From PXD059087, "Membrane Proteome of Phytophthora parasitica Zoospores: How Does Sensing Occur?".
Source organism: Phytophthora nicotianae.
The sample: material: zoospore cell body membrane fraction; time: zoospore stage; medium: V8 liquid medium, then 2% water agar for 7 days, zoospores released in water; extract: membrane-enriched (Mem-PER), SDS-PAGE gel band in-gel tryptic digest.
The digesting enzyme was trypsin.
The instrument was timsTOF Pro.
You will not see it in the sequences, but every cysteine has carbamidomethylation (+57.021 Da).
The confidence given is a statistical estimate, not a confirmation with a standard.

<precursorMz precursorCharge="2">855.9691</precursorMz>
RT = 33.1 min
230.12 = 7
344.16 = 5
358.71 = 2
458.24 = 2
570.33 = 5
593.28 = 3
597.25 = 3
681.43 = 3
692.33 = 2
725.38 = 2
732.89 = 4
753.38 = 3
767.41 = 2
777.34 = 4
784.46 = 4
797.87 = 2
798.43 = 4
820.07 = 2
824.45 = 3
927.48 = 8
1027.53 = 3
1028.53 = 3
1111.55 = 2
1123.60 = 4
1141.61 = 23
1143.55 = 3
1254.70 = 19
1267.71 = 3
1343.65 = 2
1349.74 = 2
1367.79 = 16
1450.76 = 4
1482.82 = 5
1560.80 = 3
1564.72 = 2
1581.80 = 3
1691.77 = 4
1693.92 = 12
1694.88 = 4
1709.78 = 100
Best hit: ALKEENIETILINPN
How sure: 0.90
Not ruled out: none in contention
Calculated monoisotopic mass: 1709.9200 Da; Error: +2.2 ppm; Explained intensity: 33%; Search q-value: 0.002; Neutral mass: 1709.924 Da; Termini: one end was not made by the enzyme; Residues the ladder does not order: A1-I7, N13-N15
Fragment annotation: 344.16 is y3 | 570.33 is y5 | 732.89 is b13-NH3^2 | 784.46 is y7 | 798.43 is b7 | 927.48 is b8 | 1028.53 is b9 | 1123.60 is b10-H2O | 1141.61 is b10 | 1254.70 is b11 | 1367.79 is b12